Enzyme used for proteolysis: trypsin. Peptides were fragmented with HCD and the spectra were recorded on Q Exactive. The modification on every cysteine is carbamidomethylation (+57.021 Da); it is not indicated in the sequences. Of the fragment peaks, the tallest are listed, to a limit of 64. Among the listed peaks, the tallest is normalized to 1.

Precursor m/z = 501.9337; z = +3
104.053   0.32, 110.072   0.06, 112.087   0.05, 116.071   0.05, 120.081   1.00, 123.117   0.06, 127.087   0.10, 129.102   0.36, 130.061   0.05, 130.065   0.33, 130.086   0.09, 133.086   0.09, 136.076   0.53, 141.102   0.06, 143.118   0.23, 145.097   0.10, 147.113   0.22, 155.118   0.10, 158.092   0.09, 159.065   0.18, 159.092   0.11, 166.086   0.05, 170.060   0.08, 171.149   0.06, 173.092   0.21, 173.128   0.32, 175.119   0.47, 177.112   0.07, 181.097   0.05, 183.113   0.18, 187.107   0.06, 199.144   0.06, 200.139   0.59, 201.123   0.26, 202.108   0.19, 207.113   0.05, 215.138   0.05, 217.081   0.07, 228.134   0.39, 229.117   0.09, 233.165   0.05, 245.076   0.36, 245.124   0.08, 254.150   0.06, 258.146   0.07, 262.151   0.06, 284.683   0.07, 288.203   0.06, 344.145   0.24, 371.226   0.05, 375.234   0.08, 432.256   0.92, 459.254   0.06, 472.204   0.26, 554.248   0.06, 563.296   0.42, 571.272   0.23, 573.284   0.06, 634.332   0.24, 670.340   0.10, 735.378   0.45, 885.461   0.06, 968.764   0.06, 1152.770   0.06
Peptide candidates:
1) NLDEVVVTAMGISR, probability 99%
Error: +2.0 ppm
Neutral mass: 1502.779 Da
Explained peaks: 104.053 -> immonium M, 112.087 -> immonium R-NH3, 145.097 -> int(TA-CO), 158.092 -> y1-NH3, 171.149 -> int(VV-CO), 173.092 -> int(TA), 173.128 -> int(VT-CO), 175.119 -> y1, 183.113 -> int(VT-H2O), 199.144 -> int(VV), 200.139 -> a2, 201.123 -> int(VT), 217.081 -> int(DE-CO), 228.134 -> b2, 229.117 -> int(LD), 245.076 -> int(DE), 245.124 -> y2-NH3, 258.146 -> int(GIS), 262.151 -> y2, 344.145 -> int(DEV), 371.226 -> int(VVTA), 375.234 -> y3, 432.256 -> y4, 472.204 -> b4, 554.248 -> b5-NH3, 563.296 -> y5, 571.272 -> b5, 634.332 -> y6, 670.340 -> b6, 735.378 -> y7